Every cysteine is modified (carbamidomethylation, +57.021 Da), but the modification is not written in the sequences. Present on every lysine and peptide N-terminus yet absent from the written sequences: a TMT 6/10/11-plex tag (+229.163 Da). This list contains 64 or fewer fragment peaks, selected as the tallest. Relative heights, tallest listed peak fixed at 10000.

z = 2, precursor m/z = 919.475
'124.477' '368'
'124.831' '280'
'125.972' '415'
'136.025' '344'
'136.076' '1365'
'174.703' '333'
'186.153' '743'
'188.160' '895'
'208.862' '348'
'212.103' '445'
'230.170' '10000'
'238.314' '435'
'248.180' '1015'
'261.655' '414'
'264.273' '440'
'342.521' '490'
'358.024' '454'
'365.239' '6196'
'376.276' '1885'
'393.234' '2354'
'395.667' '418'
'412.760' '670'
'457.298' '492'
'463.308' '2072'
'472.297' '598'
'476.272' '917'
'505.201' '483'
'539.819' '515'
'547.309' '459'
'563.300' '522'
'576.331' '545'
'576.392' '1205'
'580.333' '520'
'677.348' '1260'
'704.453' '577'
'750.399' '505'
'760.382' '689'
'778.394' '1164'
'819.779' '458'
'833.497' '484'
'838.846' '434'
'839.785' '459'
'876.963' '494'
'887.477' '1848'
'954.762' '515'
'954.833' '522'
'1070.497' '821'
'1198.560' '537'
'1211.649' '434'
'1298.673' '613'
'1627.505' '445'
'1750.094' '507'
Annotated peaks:
ion	m/z
y1 +K	376.276
y2 +S	463.308
y3 +L	576.392
y4 +Q	704.453
y5 +E	833.497
y8 +NTY	1211.649
y9 +S	1298.673
b1 +Y	393.234
b2-CH4SO	476.272
b3-CH4SO	563.300
b4-CH4SO	677.348
b5-CH4SO	778.394
b7-CH4SO	1070.497
b8-CH4SO	1198.560
a1	365.239
parent-CH4SO++	887.477
Y immonium	136.076
cleaved tag	230.170
Possible identities:
1. YM[+15.9949]SNTYEQLSK (99%)
Calculated mass: 1836.9333 Da; Measured neutral mass: 1836.935 Da

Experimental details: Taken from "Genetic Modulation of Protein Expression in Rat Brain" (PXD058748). The sample derives from Rattus norvegicus. Sample conditions: material: whole brain. Proteins were digested with trypsin. Instrument: Orbitrap Fusion, HCD.